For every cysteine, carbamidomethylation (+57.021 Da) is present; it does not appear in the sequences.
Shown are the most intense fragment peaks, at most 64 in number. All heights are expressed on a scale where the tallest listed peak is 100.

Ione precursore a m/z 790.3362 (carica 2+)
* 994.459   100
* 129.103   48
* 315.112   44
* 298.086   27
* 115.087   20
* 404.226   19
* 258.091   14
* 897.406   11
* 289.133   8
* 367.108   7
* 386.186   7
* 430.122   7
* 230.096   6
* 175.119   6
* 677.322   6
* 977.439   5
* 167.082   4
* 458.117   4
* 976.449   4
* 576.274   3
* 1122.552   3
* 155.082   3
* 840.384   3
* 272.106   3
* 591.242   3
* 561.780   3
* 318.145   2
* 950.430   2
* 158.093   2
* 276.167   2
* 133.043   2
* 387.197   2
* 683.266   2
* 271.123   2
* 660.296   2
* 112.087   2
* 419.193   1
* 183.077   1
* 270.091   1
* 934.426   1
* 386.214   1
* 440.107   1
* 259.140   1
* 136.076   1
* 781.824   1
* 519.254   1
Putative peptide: none found

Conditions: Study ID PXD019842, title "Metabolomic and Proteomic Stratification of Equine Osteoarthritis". organism=Equus caballus. Sample conditions: material: synovial fluid; extract: native (no depletion). The protease here was trypsin. Instrument: Q Exactive.